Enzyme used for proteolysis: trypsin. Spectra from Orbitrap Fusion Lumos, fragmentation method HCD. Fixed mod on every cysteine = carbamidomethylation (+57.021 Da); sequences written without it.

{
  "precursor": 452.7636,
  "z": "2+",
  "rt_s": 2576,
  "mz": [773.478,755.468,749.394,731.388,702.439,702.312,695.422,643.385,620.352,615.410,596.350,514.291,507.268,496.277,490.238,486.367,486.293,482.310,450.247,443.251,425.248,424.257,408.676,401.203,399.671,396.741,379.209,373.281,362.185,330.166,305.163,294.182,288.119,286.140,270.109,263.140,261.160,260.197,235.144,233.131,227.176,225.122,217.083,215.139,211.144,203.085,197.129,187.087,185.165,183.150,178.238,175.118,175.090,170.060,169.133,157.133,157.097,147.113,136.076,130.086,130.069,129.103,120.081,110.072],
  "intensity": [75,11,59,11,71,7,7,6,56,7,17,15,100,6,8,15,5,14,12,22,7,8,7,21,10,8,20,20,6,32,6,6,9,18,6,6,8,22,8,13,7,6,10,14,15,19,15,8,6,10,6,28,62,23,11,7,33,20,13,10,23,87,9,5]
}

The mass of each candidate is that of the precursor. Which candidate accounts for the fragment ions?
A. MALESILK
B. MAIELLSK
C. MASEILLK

Answer: C

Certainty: very strong, 99%
Ions assigned: [(129.103, "y1-H2O"), (130.086, "y1-NH3"), (147.113, "y1"), (175.090, "a2"), (203.085, "b2"), (260.197, "y2"), (270.109, "int. ASE-H2O"), (288.119, "int. ASE"), (330.166, "int. SEI"), (373.281, "y3"), (401.203, "int. ASEI"), (443.251, "int. SEIL"), (486.367, "y4"), (615.410, "y5"), (702.439, "y6"), (755.468, "y7-H2O"), (773.478, "y7")]
Likely also present: GVEIGAGFR/2 at m/z 453.25, with b2 157.097, y1 175.118, b3 286.140, y3 379.209, y4 450.247, y5 507.268, y6 620.352, y7 749.394